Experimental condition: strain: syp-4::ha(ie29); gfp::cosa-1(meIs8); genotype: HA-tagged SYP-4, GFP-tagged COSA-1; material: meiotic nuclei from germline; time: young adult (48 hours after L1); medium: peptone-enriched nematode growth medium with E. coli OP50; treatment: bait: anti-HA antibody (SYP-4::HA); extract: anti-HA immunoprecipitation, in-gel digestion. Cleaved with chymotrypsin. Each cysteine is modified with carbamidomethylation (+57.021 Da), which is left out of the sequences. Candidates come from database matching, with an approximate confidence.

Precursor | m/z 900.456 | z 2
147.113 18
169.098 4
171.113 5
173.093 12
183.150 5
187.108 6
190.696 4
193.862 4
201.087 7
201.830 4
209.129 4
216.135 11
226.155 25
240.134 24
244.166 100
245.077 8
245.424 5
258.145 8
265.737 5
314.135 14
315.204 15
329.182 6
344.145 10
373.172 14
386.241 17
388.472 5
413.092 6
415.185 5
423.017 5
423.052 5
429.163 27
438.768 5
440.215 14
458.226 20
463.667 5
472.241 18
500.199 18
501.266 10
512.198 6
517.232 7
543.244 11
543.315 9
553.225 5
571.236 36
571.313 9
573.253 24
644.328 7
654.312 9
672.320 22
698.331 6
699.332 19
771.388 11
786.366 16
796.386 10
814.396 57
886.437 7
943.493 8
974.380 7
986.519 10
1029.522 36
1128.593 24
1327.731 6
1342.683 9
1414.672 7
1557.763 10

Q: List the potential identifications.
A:
* AEKEDVVSKPTDDAAPK [0.99]

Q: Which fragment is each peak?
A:
244.166  y2
814.396  y8
571.236  int PTDDAA
1029.522  y10
429.163  int PTDD
226.155  y2-H2O
573.253  b5
1128.593  y11
240.134  int AAP
672.320  b6
458.226  b4
699.332  y7-H2O
472.241  int KEDV
147.113  y1
500.199  int PTDDA
386.241  y4
315.204  y3
314.135  int PTD
440.215  b4-H2O
373.172  int KED
173.093  a2
771.388  b7
216.135  int SK
986.519  b9
796.386  y8-H2O
501.266  y5
344.145  int EDV
1342.683  y13
654.312  b6-H2O
258.145  int EK
245.077  int ED
1414.672  b13
201.087  b2
644.328  a6
329.182  b3
187.108  int VS
169.098  int AP

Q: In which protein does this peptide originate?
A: Large ribosomal subunit protein uL22 (rpl-17, Q9BL19), residues 153 to 169.

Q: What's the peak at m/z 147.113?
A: m/z 147.113, ion y1, the last residue (K), charge 1+.

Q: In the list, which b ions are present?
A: b2, b3, b4, b5, b6, b7, b9 and b13.

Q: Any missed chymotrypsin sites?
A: Count: 0.